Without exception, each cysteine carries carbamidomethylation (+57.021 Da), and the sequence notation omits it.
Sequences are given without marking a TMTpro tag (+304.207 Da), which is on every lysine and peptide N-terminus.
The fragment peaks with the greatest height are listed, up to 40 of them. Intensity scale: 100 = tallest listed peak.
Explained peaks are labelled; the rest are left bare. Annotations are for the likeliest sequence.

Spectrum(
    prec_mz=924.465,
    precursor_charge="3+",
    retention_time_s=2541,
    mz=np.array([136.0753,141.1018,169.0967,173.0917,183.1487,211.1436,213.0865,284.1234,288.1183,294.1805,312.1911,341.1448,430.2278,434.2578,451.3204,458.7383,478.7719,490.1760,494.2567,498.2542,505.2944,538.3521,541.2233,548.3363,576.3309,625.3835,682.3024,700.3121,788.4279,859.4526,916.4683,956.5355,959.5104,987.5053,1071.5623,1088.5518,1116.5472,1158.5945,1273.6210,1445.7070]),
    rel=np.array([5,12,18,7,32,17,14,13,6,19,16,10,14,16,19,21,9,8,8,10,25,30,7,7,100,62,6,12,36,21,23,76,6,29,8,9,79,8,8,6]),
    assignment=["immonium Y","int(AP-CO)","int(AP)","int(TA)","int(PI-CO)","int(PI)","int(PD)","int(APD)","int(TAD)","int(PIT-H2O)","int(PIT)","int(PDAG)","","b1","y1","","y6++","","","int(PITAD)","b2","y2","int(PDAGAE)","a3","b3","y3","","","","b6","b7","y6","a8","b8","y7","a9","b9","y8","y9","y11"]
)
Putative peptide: EAAPDAGAEPITADSDPAYSSK, 0.99
Mods: only the fixed ones
Calculated mass: 2770.3794 Da
Protein match: Cell cycle and apoptosis regulator protein 2 (CCAR2, Q8N163)
Location: 288-309
Measured neutral mass: 2770.373 Da

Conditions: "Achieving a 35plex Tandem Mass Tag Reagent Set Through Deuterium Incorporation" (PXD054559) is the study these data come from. The sample originates from Homo sapiens. Experimental condition: material: cells. Proteins were proteolysed with trypsin. Fragmentation | HCD.